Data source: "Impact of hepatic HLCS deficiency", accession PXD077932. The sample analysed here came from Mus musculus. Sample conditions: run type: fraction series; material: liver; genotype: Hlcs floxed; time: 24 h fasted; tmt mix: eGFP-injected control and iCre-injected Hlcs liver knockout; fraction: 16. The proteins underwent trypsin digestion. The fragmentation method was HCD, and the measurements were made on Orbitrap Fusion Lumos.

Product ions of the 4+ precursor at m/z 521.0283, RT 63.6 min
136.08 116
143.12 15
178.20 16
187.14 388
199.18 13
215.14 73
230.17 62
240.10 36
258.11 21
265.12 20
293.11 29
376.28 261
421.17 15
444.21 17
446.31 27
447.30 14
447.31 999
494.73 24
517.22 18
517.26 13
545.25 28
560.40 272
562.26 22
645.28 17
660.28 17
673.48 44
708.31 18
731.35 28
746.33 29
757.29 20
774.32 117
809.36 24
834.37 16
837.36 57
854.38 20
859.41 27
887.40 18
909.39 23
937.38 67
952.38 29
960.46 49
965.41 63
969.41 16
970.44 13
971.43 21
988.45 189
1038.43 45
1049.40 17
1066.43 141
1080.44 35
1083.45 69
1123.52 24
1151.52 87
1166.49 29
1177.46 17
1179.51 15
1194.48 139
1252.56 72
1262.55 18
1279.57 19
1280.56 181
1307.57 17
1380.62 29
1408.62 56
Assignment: TLNDMRQEYEQLIAK[TMT6plex] [0.99]
Chemical formula: C87[13C]4H150N23[15N]O29S; Share of listed intensity explained: 73%; Bonds covered: 11 of 14; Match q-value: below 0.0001; Observed mass: 2080.084 Da; Residues whose order the peaks leave open: T1-L2, N3-D4, M5-R6
Ions assigned:
  136.08 imm Y
  187.14 a2
  215.14 b2
  230.17 tag ion
  240.10 internal QE-H2O
  258.11 internal QE
  265.12 internal EY-CO
  293.11 internal EY
  376.28 y1
  421.17 internal QEY
  444.21 b4
  447.31 y2
  494.73 b8²⁺
  517.22 internal NDMR
  545.25 internal MRQE
  560.40 y3
  673.48 y4
  731.35 b6
  859.41 b7
  960.46 a8
  970.44 b8-H2O
  971.43 b8-NH3
  988.45 b8
  1123.52 a9
  1151.52 b9
  1252.56 a10
  1262.55 b10-H2O
  1280.56 b10
  1380.62 a11
  1408.62 b11